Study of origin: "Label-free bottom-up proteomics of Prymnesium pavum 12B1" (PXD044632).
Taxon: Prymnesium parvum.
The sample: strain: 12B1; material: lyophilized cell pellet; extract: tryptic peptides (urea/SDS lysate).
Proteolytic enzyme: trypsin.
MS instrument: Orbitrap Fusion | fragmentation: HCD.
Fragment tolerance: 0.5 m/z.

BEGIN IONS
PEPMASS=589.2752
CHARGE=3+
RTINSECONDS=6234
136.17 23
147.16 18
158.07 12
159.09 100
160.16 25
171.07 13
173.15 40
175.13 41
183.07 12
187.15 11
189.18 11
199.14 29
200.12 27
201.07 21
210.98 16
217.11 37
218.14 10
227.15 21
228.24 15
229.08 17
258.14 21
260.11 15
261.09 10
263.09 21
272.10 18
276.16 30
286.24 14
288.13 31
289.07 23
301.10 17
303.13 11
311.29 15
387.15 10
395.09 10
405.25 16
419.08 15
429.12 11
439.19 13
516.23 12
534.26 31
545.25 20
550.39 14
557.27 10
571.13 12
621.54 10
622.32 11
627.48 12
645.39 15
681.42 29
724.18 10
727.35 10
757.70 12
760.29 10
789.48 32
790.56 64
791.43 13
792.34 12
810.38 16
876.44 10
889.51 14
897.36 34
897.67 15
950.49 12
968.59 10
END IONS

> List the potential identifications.
NLEEAVAAASEFEETR (confidence 99%)

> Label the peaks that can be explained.
175.13  y1
897.36  y7
534.26  y4
276.16  y2
681.42  y5 or b13²⁺
258.14  y2-H2O
405.25  y3
810.38  y6
516.23  y4-H2O
158.07  y1-NH3
727.35  b7
557.27  b5

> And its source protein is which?
Myosin motor domain-containing protein (AB1Y20_003988, A0AB34J8H1), residues 3567 to 3582.

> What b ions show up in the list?
b5 and b7.

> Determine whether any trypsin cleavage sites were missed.
None.

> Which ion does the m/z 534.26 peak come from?
Ion: y4. m/z: 534.26. Corresponds to the last 4 residues (EETR), charge 1+.